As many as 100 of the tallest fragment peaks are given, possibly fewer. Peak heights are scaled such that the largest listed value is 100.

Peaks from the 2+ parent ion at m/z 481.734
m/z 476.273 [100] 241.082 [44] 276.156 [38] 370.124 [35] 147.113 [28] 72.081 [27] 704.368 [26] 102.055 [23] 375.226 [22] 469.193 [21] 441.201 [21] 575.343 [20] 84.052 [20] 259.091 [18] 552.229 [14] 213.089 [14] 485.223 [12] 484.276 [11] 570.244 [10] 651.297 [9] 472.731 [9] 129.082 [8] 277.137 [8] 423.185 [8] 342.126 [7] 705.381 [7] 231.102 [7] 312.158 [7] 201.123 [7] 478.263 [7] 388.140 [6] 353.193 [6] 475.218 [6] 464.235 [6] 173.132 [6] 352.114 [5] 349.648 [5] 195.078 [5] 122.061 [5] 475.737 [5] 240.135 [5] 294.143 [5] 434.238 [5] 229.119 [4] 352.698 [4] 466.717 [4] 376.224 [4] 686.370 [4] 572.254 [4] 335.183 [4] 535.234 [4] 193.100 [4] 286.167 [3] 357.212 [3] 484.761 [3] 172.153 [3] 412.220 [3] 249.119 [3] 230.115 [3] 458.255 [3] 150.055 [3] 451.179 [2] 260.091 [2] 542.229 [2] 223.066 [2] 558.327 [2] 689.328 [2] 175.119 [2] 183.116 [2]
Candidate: EEEVTVEK (prob. 0.99)
PTMs: none | Share of listed intensity explained: 59% | Cleavages seen: 6 of 7 | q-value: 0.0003 | Source protein: Acyl carrier protein (acpP, Q88LL5) | Residues: 20-27 | Taxon: Pseudomonas putida | Measured neutral mass: 961.453 Da
Fragment annotation:
147.113 y1
276.156 y2
375.226 y3
476.273 y4
575.343 y5
352.698 y6^2
259.091 b2
388.140 b3
357.212 y3-H2O
458.255 y4-H2O
686.370 y6-H2O
241.082 b2-H2O
370.124 b3-H2O
469.193 b4-H2O
570.244 b5-H2O
102.055 a1
231.102 a2
472.731 precursor-H2O^2
201.123 internal VT
229.119 internal EV
72.081 imm. V

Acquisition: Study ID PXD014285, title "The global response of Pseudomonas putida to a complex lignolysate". Material from Pseudomonas putida KT2440 was analysed. Cell pellet proteins extracted, quantified by BioRad DC assay, reduced, alkylated, trypsin digested; 20 ug peptides analysed on Agilent 1290 UHPLC coupled to 6550 iFunnel Q-TOF. Proteins were subjected to digestion with trypsin. Tandem mass spectra were obtained on 6550 iFunnel Q-TOF LC/MS.